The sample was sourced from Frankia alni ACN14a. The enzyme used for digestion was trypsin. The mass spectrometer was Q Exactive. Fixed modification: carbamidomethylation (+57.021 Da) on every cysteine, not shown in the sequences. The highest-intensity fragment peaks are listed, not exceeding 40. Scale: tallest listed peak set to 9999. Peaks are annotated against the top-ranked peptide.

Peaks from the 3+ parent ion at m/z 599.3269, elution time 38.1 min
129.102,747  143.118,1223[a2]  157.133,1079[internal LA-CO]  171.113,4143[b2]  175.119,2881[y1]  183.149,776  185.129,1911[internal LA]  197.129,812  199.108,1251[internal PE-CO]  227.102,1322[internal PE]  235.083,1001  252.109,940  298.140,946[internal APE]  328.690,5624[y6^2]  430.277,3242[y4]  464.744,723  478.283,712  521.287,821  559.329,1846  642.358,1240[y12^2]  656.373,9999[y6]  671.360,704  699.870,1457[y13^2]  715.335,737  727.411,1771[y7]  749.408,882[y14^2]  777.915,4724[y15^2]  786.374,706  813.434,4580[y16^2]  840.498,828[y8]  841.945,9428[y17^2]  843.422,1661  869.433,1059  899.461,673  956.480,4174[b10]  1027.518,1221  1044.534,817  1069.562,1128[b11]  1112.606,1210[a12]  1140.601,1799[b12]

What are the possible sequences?
  LGAGVDRTGELAPEALAR [0.99]